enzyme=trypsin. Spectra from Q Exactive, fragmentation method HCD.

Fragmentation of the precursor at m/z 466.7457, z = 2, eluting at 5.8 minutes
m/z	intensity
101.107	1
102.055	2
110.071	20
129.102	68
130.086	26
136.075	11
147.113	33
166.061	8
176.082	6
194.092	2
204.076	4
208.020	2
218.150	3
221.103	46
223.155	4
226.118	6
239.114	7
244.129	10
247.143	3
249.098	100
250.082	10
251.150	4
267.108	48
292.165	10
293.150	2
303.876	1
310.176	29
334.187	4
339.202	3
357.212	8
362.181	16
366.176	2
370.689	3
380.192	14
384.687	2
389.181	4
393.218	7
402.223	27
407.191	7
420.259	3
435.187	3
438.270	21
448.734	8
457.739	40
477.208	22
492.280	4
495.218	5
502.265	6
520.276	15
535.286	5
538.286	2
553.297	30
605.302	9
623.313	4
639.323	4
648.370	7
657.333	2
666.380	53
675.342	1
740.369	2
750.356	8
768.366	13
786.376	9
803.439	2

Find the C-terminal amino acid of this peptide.
Lysine, symbol K.

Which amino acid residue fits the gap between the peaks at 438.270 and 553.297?
The match is aspartate (D): gap 115.027, residue mass 115.027.

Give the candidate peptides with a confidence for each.
  EHIDKYK (0.99)

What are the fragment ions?
101.107 is Imm-K, 102.055 is a1, 110.071 is Imm-H, 129.102 is y1-H2O, 130.086 is y1-NH3, 136.075 is Imm-Y, 147.113 is y1, 223.155 is internal-HI-CO, 239.114 is a2, 244.129 is internal-DK, 249.098 is b2-H2O, 251.150 is internal-HI, 267.108 is b2, 292.165 is y2-H2O, 293.150 is y2-NH3, 310.176 is y2, 357.212 is internal-IDK, 362.181 is b3-H2O, 366.176 is internal-HID, 380.192 is b3, 384.687 is b6-H2O++, 393.218 is y6-H2O++, 402.223 is y6++, 407.191 is internal-DKY, 420.259 is y3-H2O, 438.270 is y3, 457.739 is prec-H2O++, 477.208 is b4-H2O, 495.218 is b4, 520.276 is internal-IDKY, 535.286 is y4-H2O, 553.297 is y4, 605.302 is b5-H2O, 623.313 is b5, 648.370 is y5-H2O, 666.380 is y5, 768.366 is b6-H2O, 786.376 is b6, 803.439 is y6

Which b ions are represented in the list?
b2, b3, b4, b5 and b6.